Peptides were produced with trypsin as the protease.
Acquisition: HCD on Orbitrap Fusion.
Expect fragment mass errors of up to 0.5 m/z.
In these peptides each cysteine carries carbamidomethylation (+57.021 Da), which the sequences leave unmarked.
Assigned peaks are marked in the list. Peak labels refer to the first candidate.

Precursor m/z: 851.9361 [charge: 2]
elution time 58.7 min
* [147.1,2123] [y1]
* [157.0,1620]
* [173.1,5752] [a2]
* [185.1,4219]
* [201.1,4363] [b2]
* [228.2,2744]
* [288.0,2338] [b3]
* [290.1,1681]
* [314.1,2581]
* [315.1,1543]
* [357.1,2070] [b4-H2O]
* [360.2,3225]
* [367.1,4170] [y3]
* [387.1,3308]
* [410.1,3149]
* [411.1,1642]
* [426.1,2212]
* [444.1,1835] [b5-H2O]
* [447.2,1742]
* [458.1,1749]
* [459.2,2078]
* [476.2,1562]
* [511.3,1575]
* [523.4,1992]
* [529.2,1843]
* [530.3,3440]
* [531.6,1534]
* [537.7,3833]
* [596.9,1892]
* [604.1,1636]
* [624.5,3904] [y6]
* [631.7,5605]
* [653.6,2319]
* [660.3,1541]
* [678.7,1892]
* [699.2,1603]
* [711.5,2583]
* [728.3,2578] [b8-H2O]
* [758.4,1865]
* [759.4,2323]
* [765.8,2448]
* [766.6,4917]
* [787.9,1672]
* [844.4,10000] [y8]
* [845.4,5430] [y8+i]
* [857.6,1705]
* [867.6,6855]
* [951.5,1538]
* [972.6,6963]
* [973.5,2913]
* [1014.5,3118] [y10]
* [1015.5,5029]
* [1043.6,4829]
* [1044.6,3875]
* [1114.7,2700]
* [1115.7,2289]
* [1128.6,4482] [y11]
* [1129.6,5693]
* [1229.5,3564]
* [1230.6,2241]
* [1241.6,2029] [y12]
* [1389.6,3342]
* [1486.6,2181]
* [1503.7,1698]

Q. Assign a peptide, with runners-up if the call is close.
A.
1. SISSSLNGIGYSGIGYK (firm, 99%)

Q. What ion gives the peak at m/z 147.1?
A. That's y1 at m/z 147.1, in other words the last residue (K), charge 1+.

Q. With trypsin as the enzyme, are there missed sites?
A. Count: 0.

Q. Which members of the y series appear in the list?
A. y1, y3, y6, y8, y10, y11 and y12.